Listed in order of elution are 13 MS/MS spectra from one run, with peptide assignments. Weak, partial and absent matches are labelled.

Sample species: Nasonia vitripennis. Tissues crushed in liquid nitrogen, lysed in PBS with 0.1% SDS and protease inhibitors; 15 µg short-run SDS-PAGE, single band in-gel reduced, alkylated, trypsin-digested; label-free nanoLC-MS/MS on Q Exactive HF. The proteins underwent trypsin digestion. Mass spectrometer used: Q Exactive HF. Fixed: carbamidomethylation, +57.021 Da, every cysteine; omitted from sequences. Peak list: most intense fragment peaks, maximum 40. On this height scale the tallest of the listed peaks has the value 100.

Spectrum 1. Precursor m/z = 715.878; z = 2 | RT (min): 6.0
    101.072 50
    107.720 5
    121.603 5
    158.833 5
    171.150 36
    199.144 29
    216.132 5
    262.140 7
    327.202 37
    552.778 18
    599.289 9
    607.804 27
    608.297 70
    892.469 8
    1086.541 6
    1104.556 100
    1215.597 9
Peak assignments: y2 +DK (262.140) | y8 (892.469) | y10 +PD (1104.556) | y10^2 (552.778) | b2 +VV (199.144) | b3 +Q (327.202) | y10-H2O (1086.541) | y11-NH3 (1215.597) | y11-H2O^2 (607.804) | y11-NH3^2 (608.297) | a2 (171.150) | immonium Q (101.072)
Sequence: VVQPDGSTKKEDK
How sure: fairly confident, 90%
Other contenders: none
PTMs: none
Chemical formula: C60H103N17O23
Calculated monoisotopic mass: 1429.7413 Da
Taxon: Nasonia vitripennis
Observed mass: 1429.741 Da

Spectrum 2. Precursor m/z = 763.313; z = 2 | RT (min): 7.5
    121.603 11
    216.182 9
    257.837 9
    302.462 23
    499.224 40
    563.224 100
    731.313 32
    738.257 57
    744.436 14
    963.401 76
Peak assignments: y6 (738.257) | y8 +PK (963.401) | b5 (563.224) | b5-CH4SO (499.224) | prec-CH4SO^2 (731.313)
Sequence: RSGM(+15.99)DPKPQSCCS
How sure: tentative, 60%
Other contenders: none
Observed mass: 1524.611 Da

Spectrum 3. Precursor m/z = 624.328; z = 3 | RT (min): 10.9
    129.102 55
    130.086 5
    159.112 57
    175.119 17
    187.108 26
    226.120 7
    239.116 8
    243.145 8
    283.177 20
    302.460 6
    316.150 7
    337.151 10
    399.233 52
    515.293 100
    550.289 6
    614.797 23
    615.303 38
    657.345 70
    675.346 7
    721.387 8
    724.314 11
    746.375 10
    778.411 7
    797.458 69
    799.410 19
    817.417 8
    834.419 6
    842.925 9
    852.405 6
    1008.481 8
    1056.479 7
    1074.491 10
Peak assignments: y1 +R (175.119) | y5 (515.293) | y8 +PGK (797.458) | y8^2 (399.233) | y14^2 (657.345) | y15^2 +K (721.387) | y16^2 +N (778.411) | y17^2 +E (842.925) | b2 +SV (187.108) | b3 +E (316.150) | b11 (1074.491) | b13^2 +PG (614.797) | y17-NH3^2 (834.419) | b11-H2O (1056.479) | a2 (159.112) | internal NK (243.145) | internal PGK (283.177)
Sequence: SVENKPSSGSTPGKPAATR
How sure: fairly confident, 90%
Other contenders: none
PTMs: none
Chemical formula: C77H131N25O29
Calculated monoisotopic mass: 1869.9545 Da
Taxon: Nasonia vitripennis
Observed mass: 1869.962 Da

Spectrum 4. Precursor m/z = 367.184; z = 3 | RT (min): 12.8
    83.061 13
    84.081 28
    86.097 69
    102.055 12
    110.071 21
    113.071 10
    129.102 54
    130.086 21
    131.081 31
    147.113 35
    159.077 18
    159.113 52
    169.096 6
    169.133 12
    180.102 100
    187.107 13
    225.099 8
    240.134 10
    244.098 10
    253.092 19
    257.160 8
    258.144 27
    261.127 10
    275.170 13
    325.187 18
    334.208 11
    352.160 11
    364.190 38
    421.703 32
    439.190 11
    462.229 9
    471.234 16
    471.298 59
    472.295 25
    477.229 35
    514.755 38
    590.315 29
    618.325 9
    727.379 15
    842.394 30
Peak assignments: y1 +K (147.113) | y4 +SNE (477.229) | y5 +L (590.315) | y6 +H (727.379) | y6^2 (364.190) | y7 +D (842.394) | y7^2 (421.703) | y8^2 +V (471.234) | y9^2 +S (514.755) | b2 +AS (159.077) | b3 +V (258.144) | y1-H2O (129.102) | y1-NH3 (130.086) | y8-H2O^2 (462.229) | b3-H2O (240.134) | a2 (131.081) | internal SV-CO (159.113) | internal SV-H2O (169.096) | internal SV (187.107) | internal DH-CO (225.099) | internal DH (253.092) | internal VDH (352.160) | internal SVDH (439.190) | immonium K-NH3 (84.081) | immonium L/I (86.097) | immonium E (102.055) | immonium H (110.071)
Sequence: ASVDHLSNEK
How sure: confident, 99%
Other contenders: none
PTMs: none
Chemical formula: C45H74N14O18
Calculated monoisotopic mass: 1098.5306 Da
Observed mass: 1098.530 Da

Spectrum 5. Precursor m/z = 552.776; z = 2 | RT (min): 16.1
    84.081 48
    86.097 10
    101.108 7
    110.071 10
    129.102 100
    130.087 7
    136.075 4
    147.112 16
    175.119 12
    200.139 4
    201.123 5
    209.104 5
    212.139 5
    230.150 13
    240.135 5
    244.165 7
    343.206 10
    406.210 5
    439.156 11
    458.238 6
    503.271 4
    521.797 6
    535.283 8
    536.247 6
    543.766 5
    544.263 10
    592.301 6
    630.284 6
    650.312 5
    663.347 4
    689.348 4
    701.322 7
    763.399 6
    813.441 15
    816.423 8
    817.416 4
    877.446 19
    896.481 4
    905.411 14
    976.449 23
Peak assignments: y1 +R (175.119) | y7 (816.423) | y8 +C (976.449) | a1 (101.108) | prec-H2O^2 (543.766) | prec-NH3^2 (544.263) | immonium K-NH3 (84.081) | immonium L/I (86.097)
Sequence: KCDNVELAR
How sure: fairly confident, 90%
Other contenders: none
PTMs: only the fixed ones
Chemical formula: C44H77N15O16S
Calculated monoisotopic mass: 1103.5393 Da
Observed mass: 1103.537 Da

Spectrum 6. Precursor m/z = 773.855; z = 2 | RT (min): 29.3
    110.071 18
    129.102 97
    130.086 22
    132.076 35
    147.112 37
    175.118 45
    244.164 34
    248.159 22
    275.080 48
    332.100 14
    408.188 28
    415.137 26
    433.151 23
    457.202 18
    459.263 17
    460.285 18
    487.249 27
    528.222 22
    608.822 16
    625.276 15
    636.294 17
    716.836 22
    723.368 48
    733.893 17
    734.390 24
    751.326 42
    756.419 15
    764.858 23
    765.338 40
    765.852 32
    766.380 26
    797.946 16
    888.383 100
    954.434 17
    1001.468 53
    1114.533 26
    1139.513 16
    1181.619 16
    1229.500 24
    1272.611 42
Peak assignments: y1 +K (147.112) | y2 +T (248.159) | y3 +C (408.188) | y5 +EV (636.294) | y6 +D (751.326) | y7 +H (888.383) | y8 +I (1001.468) | y11 +GTL (1272.611) | y12^2 +C (716.836) | b2 +NC (275.080) | b3 +G (332.100) | b4 +T (433.151) | b10 (1139.513) | y1-H2O (129.102) | y1-NH3 (130.086) | b4-H2O (415.137) | b5-H2O (528.222) | prec-NH3^2 (765.338) | immonium H (110.071)
Sequence: NCGTLIHDEVCTK
How sure: confident, 99%
Other contenders: none
PTMs: only the fixed ones
Chemical formula: C62H103N19O23S2
Calculated monoisotopic mass: 1545.6916 Da
Observed mass: 1545.695 Da

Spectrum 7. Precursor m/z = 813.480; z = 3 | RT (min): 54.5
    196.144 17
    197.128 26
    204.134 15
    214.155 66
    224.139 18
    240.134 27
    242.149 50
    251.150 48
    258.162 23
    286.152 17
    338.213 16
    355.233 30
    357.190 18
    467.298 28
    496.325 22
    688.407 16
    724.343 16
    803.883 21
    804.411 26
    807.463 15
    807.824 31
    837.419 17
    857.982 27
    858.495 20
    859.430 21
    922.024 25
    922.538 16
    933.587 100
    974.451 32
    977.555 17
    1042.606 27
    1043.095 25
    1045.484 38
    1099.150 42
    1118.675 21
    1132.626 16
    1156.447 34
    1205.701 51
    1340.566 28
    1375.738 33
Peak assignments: y4 (496.325) | y8 (933.587) | y8^2 (467.298) | y10 +GQ (1118.675) | y11 +S (1205.701) | y16^2 (857.982) | y17^2 +K (922.024) | y19^2 +LQ (1042.606) | y20^2 +I (1099.150) | b2 +QI (242.149) | b3 +I (355.233) | b17^2 (922.538) | y18-NH3^2 (977.555) | b2-H2O (224.139) | b3-NH3 (338.213) | a2 (214.155) | prec-H2O^3 (807.463) | internal HL (251.150)
Sequence: QIILQKPGQNISGQPQIVHLVK
How sure: fairly confident, 90%
Other contenders: none
PTMs: none
Chemical formula: C110H188N32O30
Calculated monoisotopic mass: 2437.4169 Da
Observed mass: 2437.418 Da

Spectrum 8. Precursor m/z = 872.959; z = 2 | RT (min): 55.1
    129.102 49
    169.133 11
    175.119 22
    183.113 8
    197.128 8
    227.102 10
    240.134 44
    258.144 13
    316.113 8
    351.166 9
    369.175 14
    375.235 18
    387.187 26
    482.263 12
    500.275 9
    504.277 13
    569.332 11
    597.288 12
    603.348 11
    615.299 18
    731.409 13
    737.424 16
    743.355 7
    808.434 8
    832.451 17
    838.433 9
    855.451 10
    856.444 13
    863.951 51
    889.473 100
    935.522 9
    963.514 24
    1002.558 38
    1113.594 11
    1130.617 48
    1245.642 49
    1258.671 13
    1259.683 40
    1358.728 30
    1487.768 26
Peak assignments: y1 +R (175.119) | y3 +SL (375.235) | y4 +E (504.277) | y5 +V (603.348) | y6 +Q (731.409) | y7 +T (832.451) | y8 +G (889.473) | y9 +L (1002.558) | y10 +Q (1130.617) | y11 +D (1245.642) | y12 +L (1358.728) | y13 +E (1487.768) | y14^2 +K (808.434) | b2 +EK (258.144) | b3 +E (387.187) | b4 +L (500.275) | b5 +D (615.299) | b6 +Q (743.355) | b7 +L (856.444) | y10-NH3 (1113.594) | b2-H2O (240.134) | b3-H2O (369.175) | b4-H2O (482.263) | b5-H2O (597.288) | b7-H2O (838.433) | prec-H2O^2 (863.951)
Sequence: EKELDQLGTQVESLR
How sure: confident, 99%
Other contenders: none
PTMs: none
Chemical formula: C73H125N21O28
Calculated monoisotopic mass: 1743.9003 Da
Observed mass: 1743.903 Da

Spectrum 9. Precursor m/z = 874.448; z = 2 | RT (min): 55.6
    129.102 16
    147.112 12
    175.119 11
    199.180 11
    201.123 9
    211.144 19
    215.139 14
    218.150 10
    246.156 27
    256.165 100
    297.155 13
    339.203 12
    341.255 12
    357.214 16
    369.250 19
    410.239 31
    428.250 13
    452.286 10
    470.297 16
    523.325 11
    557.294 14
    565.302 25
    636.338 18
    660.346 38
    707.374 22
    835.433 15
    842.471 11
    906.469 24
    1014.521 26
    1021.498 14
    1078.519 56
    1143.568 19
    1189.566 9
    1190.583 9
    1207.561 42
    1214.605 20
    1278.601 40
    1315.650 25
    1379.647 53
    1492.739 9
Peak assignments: y1 +K (147.112) | y2 +A (218.150) | y5 +SM(+15.99)L (565.302) | y6 +A (636.338) | y7 +A (707.374) | y8 +Q (835.433) | y9 +A (906.469) | y10 +D (1021.498) | y11 +G (1078.519) | y12 +E (1207.561) | y13 +A (1278.601) | y14 +T (1379.647) | y15 +I (1492.739) | b3 +AAI (256.165) | b4 +I (369.250) | b5 +T (470.297) | y1-H2O (129.102) | y2-NH3 (201.123) | y9-CH4SO (842.471) | y11-CH4SO (1014.521) | y12-CH4SO (1143.568) | y13-CH4SO (1214.605) | y14-CH4SO (1315.650) | b5-H2O (452.286) | b6-H2O (523.325) | a4 (341.255) | internal IT (215.139)
Sequence: AAIITAEGDAQAASM(+15.99)LAK
How sure: confident, 99%
Other contenders: none
PTMs: oxidation on M15
Chemical formula: C73H126N20O27S
Calculated monoisotopic mass: 1746.8822 Da
Taxon: Nasonia vitripennis
Observed mass: 1746.881 Da

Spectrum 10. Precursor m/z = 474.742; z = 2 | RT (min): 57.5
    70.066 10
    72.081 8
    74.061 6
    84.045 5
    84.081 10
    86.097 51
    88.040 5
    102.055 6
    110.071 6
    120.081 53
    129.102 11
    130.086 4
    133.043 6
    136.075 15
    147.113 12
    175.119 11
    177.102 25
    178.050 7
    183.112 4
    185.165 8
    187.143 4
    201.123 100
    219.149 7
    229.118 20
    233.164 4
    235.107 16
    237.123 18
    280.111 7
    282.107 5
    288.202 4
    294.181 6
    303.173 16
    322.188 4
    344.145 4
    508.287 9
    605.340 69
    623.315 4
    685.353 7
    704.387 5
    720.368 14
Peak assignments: y1 +R (175.119) | y2 +F (322.188) | y4 +SV (508.287) | y5 +P (605.340) | y5^2 (303.173) | y6 +D (720.368) | b2 +DI (229.118) | b3 +D (344.145) | a1 (88.040) | a2 (201.123) | immonium P (70.066) | immonium V (72.081) | immonium L/I (86.097) | immonium F (120.081)
Sequence: DIDPSVFR
How sure: confident, 99%
Other contenders: none
PTMs: none
Chemical formula: C42H65N11O14
Calculated monoisotopic mass: 947.4712 Da
Observed mass: 947.469 Da

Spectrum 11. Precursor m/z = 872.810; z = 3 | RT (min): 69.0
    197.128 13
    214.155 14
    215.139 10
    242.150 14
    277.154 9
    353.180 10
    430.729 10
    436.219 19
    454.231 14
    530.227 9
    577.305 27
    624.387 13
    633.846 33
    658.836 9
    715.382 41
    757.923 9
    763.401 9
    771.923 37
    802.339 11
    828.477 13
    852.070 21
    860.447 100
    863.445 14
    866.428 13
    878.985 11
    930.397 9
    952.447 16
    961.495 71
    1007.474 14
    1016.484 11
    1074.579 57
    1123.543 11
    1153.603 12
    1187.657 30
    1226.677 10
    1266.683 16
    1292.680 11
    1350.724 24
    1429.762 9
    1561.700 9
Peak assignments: y7 (763.401) | y8 +P (860.447) | y8^2 (430.729) | y9 +T (961.495) | y10 +I (1074.579) | y11 +L (1187.657) | y12 +Y (1350.724) | b5 (624.387) | b10 (1153.603) | b10^2 (577.305) | b11 +I (1266.683) | b11^2 (633.846) | b12 +Y (1429.762) | b12^2 (715.382) | b13^2 +L (771.923) | b15^2 +IT (878.985) | internal IT-H2O (197.128) | internal IT (215.139) | internal IY (277.154) | internal PTMEA (530.227)
Sequence: KREPLPTMEAIYLITPSNQSVTK
How sure: fairly confident, 90%
Other contenders: none
PTMs: none
Chemical formula: C116H194N30O36S
Calculated monoisotopic mass: 2615.3993 Da
Taxon: Nasonia vitripennis
Observed mass: 2615.408 Da

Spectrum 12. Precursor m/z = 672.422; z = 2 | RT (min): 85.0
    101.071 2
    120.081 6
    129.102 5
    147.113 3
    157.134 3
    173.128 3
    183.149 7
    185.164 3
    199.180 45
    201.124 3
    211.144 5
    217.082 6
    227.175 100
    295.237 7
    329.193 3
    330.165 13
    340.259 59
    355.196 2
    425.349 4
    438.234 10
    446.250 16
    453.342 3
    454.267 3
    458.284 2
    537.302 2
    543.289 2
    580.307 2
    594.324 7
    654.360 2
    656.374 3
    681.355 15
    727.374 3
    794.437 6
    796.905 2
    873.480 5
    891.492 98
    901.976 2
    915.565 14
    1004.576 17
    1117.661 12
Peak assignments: y1 +K (147.113) | y4 +GSF (438.234) | y5 +V (537.302) | y6 +G (594.324) | y7 +S (681.355) | y8 +L (794.437) | y9 +P (891.492) | y9^2 (446.250) | y10 +L (1004.576) | y11 +L (1117.661) | b2 +LL (227.175) | b3 +L (340.259) | b4 +L (453.342) | y1-H2O (129.102) | y9-H2O (873.480) | a2 (199.180) | a4 (425.349) | internal LS-CO (173.128) | internal LP-CO (183.149) | internal LS (201.124) | internal LP (211.144) | internal PLSG (355.196) | internal PLSGV (454.267) | immonium F (120.081)
Sequence: LLLLPLSGVGSFK
How sure: confident, 99%
Other contenders: none
PTMs: none
Chemical formula: C65H110N14O16
Calculated monoisotopic mass: 1342.8224 Da
Taxon: Nasonia vitripennis
Observed mass: 1342.829 Da

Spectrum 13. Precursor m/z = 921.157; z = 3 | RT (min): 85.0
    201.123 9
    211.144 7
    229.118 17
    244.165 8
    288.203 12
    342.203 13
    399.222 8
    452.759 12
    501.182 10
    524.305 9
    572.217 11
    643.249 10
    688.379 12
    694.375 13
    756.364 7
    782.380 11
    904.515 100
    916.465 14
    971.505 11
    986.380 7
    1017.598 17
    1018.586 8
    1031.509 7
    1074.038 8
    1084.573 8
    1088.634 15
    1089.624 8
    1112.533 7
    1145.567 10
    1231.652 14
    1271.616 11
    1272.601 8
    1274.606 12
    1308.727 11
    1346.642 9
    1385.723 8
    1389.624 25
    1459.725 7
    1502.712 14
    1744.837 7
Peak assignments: y6 (694.375) | y8 +PI (904.515) | y8^2 (452.759) | y9 +I (1017.598) | y10 +A (1088.634) | y12 +GY (1308.727) | b4 (399.222) | b17 (1744.837) | y2-NH3 (201.123) | internal LLD (342.203) | internal PIELA (524.305)
Sequence: GLLDPETGHFITATGYAIPIELAYAK
How sure: tentative, 60%
Other contenders: none
Observed mass: 2760.449 Da